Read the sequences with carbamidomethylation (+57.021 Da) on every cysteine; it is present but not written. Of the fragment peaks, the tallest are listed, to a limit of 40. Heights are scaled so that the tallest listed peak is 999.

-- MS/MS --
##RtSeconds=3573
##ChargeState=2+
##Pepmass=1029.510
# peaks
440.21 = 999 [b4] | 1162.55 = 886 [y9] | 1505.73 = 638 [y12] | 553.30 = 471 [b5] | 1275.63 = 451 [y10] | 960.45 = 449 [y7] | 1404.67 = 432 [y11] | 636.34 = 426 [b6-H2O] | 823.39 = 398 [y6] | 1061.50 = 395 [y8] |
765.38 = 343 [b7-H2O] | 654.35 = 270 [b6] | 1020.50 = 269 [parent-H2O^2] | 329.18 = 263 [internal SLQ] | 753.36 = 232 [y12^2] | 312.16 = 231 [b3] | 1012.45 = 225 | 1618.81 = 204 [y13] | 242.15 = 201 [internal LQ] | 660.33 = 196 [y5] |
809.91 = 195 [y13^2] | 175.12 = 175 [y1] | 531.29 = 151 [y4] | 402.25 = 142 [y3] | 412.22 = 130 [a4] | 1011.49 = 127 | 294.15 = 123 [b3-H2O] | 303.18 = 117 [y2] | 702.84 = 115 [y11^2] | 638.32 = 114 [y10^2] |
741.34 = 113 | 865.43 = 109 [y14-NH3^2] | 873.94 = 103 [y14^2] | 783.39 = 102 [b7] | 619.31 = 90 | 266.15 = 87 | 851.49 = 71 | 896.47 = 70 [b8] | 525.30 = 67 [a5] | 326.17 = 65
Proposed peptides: {"(-17.03)-QSLQLTEITTHYEEVQR": "99%"}
Modifications: cyclisation to pyroglutamate on the N-terminus
Chemical formula: C89H140N24O32
Bonds covered: 14 of 16
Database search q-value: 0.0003
Measured neutral mass: 2057.005 Da
Order taken from the database: Q1-L3

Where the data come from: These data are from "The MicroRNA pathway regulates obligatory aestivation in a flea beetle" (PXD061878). The sample was sourced from Psylliodes chrysocephalus. Sample conditions: material: whole body, adult females (pool of 4). Peptides were produced with trypsin as the protease. Instrument and fragmentation method: Q Exactive, HCD.